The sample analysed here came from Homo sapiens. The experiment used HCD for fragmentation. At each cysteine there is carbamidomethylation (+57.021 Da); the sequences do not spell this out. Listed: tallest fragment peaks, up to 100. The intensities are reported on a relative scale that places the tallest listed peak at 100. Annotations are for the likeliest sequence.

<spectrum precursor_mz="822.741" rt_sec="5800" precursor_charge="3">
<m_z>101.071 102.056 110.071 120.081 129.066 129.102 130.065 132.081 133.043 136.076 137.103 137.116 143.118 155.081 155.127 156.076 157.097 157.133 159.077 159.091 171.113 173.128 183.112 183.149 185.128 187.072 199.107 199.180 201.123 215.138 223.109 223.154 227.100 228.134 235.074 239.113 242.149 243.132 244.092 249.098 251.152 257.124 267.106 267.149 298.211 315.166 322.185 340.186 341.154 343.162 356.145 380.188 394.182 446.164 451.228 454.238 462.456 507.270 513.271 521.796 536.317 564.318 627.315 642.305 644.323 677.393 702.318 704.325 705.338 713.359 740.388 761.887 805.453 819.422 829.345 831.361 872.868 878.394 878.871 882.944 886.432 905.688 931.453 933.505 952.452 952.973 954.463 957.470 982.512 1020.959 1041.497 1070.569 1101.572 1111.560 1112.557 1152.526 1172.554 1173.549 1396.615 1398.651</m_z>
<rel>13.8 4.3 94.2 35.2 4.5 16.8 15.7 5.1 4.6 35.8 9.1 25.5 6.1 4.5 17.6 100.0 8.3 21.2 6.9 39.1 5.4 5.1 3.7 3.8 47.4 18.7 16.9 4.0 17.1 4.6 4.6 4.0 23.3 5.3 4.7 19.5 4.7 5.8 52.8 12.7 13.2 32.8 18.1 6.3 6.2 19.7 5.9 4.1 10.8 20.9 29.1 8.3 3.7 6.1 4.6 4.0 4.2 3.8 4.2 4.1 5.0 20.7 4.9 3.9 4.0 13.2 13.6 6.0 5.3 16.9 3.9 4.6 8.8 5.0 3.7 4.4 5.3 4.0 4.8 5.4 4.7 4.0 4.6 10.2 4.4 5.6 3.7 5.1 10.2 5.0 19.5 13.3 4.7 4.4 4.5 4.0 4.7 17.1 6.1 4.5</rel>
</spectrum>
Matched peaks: 156.076 [y(1)+]; 110.071 [immonium H]; 185.128 [b(2)+]; 159.091 [immonium W]; 257.124 [y(2)+]; 356.145 [internal PEE]; 227.100 [internal PE]; 157.133 [a(2)+]; 564.318 [b(5)+]; 239.113 [y(2)-H2O+]; 1041.497 [y(9)+]; 187.072 [internal EG]; 267.106 [internal EH]; 199.107 [internal PE-CO]; 713.359 [b(12)++]; 101.071 [immonium Q]; 702.318 [y(6)+]; 1070.569 [b(9)+]; 677.393 [b(6)+]; 249.098 [internal EH-H2O]; 933.505 [b(8)+]; 805.453 [b(7)+]; 159.077 [internal GT]; 298.211 [b(3)+]; 243.132 [internal LE]; 952.973 [b(17)-H2O++]; 882.944 [b(15)++]; 536.317 [a(5)+]; 242.149 [internal IQ]; 761.887 [b(13)++]; 451.228 [internal ALEH]; 215.138 [internal LE-CO]; 129.066 [y(2)++]; 831.361 [y(7)+]; 102.056 [immonium E]; 340.186 [internal EPL]; 1152.526 [y(10)-H2O+]; 394.182 [internal QQH]
Candidate: LALEHIQQHPEEPLEGTTWTH
How sure: 99%
Modifications: none; Formula: C110H164N30O35; Explained intensity: 56%; Cleavages seen: 13 of 20; From protein: Lysosomal enzyme trafficking factor (LYSET, Q8N6I4); Measured neutral mass: 2465.201 Da; Residues whose order the peaks leave open: L1-A2, E4-H5, P10-E12, G16-W19